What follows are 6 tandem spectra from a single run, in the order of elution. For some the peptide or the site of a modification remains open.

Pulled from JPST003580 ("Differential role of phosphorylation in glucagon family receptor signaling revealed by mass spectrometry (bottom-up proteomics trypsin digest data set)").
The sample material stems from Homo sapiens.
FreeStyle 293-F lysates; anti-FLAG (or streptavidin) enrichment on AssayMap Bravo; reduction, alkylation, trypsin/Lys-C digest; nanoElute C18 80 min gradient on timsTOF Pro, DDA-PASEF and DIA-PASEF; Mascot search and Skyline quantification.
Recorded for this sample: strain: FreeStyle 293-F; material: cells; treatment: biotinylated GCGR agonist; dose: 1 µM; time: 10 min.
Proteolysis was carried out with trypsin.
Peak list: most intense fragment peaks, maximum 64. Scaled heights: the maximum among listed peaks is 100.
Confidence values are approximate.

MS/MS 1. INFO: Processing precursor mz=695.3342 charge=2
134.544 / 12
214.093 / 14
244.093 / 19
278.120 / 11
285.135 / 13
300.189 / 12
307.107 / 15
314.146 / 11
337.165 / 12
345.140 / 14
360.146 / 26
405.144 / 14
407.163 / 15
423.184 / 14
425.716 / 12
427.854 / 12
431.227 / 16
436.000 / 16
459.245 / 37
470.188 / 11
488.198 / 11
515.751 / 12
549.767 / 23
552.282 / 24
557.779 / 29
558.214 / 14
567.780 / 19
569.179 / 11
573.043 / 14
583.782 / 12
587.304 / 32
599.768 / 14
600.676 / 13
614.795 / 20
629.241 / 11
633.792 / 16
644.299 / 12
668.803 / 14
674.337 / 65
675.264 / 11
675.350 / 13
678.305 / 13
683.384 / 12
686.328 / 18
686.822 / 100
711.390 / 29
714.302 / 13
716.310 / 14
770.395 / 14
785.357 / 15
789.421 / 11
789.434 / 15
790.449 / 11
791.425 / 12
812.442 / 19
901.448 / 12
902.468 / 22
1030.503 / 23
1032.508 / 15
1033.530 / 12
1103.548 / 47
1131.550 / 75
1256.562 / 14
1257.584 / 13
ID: (cam)-SNTENLSQHFR (40%)
Labelled peaks: y3+ 459.245, y4+ 587.304, y5+ 674.337, y7+ 901.448, y8+ 1030.503, y8++ 515.751, y9+ 1131.550, b3+ 360.146, b6+ 716.310, y6-NH3+ 770.395, y10-NH3++ 614.795, b7-H2O+ 785.357, b10-NH3++ 599.768, prec-H2O++ 686.328, prec-NH3++ 686.822, NTE internal 345.140

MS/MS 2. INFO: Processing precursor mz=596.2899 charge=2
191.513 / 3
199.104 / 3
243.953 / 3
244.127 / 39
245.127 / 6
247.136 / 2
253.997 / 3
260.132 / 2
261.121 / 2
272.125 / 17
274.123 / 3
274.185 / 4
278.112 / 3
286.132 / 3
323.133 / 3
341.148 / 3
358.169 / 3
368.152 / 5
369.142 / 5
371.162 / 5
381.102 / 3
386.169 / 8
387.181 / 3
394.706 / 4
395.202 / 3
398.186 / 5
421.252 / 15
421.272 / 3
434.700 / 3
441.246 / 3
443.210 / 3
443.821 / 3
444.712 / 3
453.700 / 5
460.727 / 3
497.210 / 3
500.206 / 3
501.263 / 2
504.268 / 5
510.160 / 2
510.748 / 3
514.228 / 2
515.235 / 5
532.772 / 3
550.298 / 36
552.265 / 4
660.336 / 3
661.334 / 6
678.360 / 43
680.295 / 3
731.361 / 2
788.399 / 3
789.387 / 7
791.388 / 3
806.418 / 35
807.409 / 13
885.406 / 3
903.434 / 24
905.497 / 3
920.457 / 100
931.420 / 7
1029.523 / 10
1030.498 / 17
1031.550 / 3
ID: (cam)-DVNQQEFVR (60%); alternatively D(cam)VNQQEFVR (5%)
Labelled peaks, assuming the first: y2+ 274.185, y3+ 421.252, y4+ 550.298, y5+ 678.360, y6+ 806.418, y7+ 920.457, y7++ 460.727, b2+ 272.125, b3+ 386.169, b4+ 514.228, y5-H2O+ 660.336, y5-NH3+ 661.334, y6-H2O+ 788.399, y6-NH3+ 789.387, y6-H2O++ 394.706, y6-NH3++ 395.202, y7-NH3+ 903.434, y8-H2O++ 501.263, b3-H2O+ 368.152, b3-NH3+ 369.142, a2+ 244.127, a3+ 358.169

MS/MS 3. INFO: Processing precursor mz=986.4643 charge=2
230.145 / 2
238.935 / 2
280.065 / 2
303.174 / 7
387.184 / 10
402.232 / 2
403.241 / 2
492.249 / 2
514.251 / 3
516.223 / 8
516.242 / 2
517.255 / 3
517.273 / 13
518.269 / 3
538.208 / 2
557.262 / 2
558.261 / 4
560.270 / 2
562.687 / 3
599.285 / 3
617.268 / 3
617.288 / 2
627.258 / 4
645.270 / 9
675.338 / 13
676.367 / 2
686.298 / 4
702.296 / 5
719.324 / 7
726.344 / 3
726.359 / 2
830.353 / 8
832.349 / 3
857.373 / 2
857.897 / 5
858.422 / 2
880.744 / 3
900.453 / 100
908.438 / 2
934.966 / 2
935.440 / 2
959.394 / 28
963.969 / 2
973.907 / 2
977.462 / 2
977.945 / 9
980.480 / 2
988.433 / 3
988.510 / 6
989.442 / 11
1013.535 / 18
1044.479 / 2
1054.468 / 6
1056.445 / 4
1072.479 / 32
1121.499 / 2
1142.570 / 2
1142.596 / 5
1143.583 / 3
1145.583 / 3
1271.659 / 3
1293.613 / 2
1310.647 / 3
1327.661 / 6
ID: (cam)-SLEEEGQELPQSADVQR (75%)
Labelled peaks: y2+ 303.174, y4+ 517.273, y6+ 675.338, y8+ 900.453, y9+ 1013.535, y10+ 1142.570, y12+ 1327.661, y15++ 857.897, b3+ 387.184, b4+ 516.223, b5+ 645.270, b6+ 702.296, b7+ 830.353, b8+ 959.394, b9+ 1072.479, y12-NH3+ 1310.647, b5-H2O+ 627.258, b9-H2O+ 1054.468, a9+ 1044.479, prec-H2O++ 977.462, prec-NH3++ 977.945

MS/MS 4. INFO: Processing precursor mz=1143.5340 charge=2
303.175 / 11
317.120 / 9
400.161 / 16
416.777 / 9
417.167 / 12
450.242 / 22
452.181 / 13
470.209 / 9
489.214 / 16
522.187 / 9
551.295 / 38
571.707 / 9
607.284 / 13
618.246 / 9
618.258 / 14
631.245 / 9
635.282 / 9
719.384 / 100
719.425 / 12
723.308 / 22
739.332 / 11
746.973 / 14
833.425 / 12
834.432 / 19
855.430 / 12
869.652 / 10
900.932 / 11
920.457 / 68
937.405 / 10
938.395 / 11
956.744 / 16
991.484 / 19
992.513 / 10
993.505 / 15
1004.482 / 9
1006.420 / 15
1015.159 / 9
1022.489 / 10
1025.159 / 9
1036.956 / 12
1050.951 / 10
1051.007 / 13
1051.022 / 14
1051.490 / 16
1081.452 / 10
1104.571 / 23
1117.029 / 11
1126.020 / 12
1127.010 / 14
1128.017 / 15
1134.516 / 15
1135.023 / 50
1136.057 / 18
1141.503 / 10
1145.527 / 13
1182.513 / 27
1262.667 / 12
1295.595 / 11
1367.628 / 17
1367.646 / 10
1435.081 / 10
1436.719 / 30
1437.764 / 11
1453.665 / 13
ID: (cam)-GAGSSAFSQSSGTLASNPATFQR (70%)
Labelled peaks: y2+ 303.175, y3+ 450.242, y4+ 551.295, y6+ 719.384, y7+ 833.425, y8+ 920.457, y9+ 991.484, y10+ 1104.571, y12+ 1262.667, y14+ 1436.719, y20++ 1022.489, y21++ 1051.007, b5+ 417.167, b7+ 635.282, b10+ 937.405, b12+ 1081.452, b13+ 1182.513, b14+ 1295.595, b16+ 1453.665, b6-H2O+ 470.209, b11-H2O+ 1006.420, a7+ 607.284, prec-H2O++ 1134.516, prec-NH3++ 1135.023

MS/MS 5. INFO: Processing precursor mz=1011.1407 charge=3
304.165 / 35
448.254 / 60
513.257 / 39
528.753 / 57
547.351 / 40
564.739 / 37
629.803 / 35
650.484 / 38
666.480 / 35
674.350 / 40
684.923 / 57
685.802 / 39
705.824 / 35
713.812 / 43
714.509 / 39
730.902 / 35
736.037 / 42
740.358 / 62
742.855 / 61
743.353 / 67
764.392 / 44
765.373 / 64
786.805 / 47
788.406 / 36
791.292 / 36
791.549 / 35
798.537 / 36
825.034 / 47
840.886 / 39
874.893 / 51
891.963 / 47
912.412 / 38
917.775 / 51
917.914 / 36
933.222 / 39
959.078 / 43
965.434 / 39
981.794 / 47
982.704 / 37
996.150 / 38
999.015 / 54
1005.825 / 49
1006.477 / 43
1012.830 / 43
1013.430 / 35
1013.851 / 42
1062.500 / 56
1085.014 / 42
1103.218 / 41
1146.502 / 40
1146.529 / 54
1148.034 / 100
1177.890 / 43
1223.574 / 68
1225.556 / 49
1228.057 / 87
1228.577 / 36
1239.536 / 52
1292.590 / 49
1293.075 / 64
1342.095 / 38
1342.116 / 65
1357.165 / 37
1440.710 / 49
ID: (cam)-YKVEYPIMYSTDPENGHIFNC(cam)IQR (40%)
Labelled peaks: y10++ 629.803, y12++ 742.855, y19++ 1146.529, y20++ 1228.057, y21++ 1292.590, y22++ 1342.116, b3+ 448.254, b5+ 740.358, b20++ 1228.577, y12++ isotope 743.353

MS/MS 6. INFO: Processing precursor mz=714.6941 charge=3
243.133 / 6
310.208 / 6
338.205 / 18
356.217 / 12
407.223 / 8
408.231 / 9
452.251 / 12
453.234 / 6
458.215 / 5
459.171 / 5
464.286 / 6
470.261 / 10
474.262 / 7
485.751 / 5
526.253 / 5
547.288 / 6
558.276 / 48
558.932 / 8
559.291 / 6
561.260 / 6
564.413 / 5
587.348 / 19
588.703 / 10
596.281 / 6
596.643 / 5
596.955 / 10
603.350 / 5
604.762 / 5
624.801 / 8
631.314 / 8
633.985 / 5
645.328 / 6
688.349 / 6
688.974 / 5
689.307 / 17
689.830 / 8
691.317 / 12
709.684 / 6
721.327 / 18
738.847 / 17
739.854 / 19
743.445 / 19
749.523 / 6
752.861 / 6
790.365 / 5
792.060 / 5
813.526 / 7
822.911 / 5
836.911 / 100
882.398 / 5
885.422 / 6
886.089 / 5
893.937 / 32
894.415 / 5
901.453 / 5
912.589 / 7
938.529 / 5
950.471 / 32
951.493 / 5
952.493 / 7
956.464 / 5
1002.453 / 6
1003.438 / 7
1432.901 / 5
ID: ELLNPVVEFVSH(cam)PSTTC(cam)R (85%)
Modifications: carbamidomethylation on H12 and carbamidomethylation on C17
Formula: C93H148N26O30S
Mass error: +1.4 ppm
Source protein: DNA-dependent protein kinase catalytic subunit (PRKDC, P78527)
Labelled peaks: y6+ 721.327, y7++ 458.215, y8+ 1002.453, y10++ 624.801, y11++ 689.307, y12++ 738.847, y14++ 836.911, y15++ 893.937, y16++ 950.471, y16+++ 633.985, b2+ 243.133, b3+ 356.217, b4+ 470.261, y15-NH3++ 885.422, b3-H2O+ 338.205, b4-H2O+ 452.251, b4-NH3+ 453.234